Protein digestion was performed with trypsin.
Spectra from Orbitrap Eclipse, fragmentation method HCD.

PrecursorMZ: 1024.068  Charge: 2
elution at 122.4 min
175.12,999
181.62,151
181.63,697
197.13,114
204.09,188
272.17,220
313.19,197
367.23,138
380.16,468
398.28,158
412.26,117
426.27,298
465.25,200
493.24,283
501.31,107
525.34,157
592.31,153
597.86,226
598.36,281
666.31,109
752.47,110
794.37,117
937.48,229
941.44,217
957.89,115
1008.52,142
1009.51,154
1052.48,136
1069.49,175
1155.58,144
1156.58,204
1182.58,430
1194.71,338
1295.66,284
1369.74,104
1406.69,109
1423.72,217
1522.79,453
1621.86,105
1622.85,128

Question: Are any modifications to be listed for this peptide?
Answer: No, none to report.

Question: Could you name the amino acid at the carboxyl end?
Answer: Lysine (K)

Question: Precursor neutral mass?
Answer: By the relation M = (m/z − 1.00728) × 2, M is 2046.121 Da.

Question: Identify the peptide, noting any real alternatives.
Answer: ALAGLVVQLLQFQEDAFGK - 0.99

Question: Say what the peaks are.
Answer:
313.19: b4
398.28: a5
426.27: b5
525.34: b6
666.31: y6
752.47: b8
794.37: y7
941.44: y8
1052.48: y9-NH3
1069.49: y9
1182.58: y10
1295.66: y11
1406.69: y12-NH3
1423.72: y12
1522.79: y13
1621.86: y14

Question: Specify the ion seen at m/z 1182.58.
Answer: The peak at m/z 1182.58 comes from y10, that is, the last 10 residues (LQFQEDAFGK), charge 1+.